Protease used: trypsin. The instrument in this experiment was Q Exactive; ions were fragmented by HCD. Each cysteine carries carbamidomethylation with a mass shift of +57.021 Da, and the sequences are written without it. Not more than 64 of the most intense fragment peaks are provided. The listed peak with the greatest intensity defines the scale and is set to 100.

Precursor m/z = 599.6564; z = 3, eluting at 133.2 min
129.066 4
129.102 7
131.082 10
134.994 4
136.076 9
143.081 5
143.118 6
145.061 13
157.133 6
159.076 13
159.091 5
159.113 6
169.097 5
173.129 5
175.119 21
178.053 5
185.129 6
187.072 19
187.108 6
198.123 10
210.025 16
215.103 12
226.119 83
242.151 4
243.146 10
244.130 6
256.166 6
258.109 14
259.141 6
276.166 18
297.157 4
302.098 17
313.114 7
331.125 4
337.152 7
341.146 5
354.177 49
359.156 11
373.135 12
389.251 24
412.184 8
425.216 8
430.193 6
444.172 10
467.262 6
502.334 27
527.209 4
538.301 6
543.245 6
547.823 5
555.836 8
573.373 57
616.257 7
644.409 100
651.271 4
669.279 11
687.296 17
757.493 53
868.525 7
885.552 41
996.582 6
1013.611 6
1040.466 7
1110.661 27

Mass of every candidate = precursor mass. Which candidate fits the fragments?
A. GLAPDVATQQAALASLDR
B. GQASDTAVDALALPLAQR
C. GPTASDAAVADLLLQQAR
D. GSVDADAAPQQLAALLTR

D = GSVDADAAPQQLAALLTR. The b and y ions that match come to 2 for A, 1 for B, 1 for C and 18 for D.

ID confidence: near certain, 99%
Annotated peaks:
644.409 y6
226.119 b3-H2O
573.373 y5
757.493 y7
354.177 int. PQQ
885.552 y8
1110.661 y10
502.334 y4
389.251 y3
175.119 y1
187.072 int. DA
276.166 y2
687.296 b8
302.098 int. DAD
258.109 int. ADA
159.076 int. DA-CO
145.061 b2
373.135 int. DADA
215.103 int. VD
359.156 b4
669.279 b8-H2O
425.216 int. APQQ
412.184 b5-H2O
555.836 y10^2
868.525 y8-NH3
616.257 b7
1040.466 b11
157.133 int. LA-CO
430.193 b5
467.262 int. PQQL
259.141 y2-NH3
244.130 b3
996.582 y9-NH3
538.301 int. PQQLA
159.113 int. SV-CO
1013.611 y9
187.108 int. SV
256.166 int. LAA
185.129 int. LA
169.097 int. AP
143.081 int. AA
341.146 b4-H2O
242.151 int. QL
297.157 int. APQ
527.209 b6-H2O